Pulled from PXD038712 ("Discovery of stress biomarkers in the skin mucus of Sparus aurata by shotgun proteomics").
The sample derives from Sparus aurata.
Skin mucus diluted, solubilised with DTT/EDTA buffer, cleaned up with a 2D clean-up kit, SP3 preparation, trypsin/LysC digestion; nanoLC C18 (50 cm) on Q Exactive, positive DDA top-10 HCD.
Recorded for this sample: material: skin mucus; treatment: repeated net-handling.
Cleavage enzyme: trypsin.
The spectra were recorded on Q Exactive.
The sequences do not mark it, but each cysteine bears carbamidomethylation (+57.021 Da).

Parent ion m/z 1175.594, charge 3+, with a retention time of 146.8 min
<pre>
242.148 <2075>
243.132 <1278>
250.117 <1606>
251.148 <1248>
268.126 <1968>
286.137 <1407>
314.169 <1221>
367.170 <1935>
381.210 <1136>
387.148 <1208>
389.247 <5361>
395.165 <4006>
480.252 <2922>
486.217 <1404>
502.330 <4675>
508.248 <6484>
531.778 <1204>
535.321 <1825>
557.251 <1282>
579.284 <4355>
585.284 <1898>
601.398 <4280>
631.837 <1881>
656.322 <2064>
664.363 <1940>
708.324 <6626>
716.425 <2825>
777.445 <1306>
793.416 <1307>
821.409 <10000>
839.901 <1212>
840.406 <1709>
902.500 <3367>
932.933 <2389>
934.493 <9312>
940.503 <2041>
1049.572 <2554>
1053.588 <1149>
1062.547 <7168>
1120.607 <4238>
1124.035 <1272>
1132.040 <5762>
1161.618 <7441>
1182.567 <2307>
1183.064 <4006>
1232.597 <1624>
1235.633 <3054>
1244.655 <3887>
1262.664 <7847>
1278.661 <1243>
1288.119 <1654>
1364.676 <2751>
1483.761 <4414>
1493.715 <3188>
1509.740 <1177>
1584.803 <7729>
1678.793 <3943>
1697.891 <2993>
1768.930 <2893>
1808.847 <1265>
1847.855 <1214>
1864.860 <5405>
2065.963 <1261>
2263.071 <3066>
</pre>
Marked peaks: 389.247 = y4+; 502.330 = y5+ +L; 601.398 = y6+ +V; 716.425 = y7+ +D; 902.500 = y8+ +W; 1049.572 = y9+ +F; 1120.607 = y10+ +A; 1235.633 = y11+ +D; 1364.676 = y12+ +E; 1493.715 = y13+ +E; 1678.793 = y15+ +GQ; 839.901 = y15++; 1864.860 = y17+ +GE; 932.933 = y17++; 2263.071 = y21+; 1132.040 = y21++; 1182.567 = y22++ +T; 395.165 = b4+; 508.248 = b5+ +L; 579.284 = b6+ +A; 708.324 = b7+ +E; 821.409 = b8+ +L; 934.493 = b9+ +L; 1062.547 = b10+ +Q; 531.778 = b10++; 1161.618 = b11+ +V; 1262.664 = b12+ +T; 631.837 = b12++; 1244.655 = b12-H2O+; 367.170 = a4+; 480.252 = a5+; 793.416 = a8+; 242.148 = internal LQ; 243.132 = internal EL; 251.148 = internal HL; 268.126 = internal PTS-H2O; 286.137 = internal PTS; 314.169 = internal LAE; 387.148 = internal QEE; 585.284 = internal PTSLGE; 840.406 = y15++ 13C; 1183.064 = y22++ 13C
Candidates, best first:
1. GAEHLAELLQVTPTSLGEGQEEDAFWDVLGGKK, probability 99%
Chemical formula: C156H242N40O53; Protein match: Gelsolin (GSN, A0A671U3D8)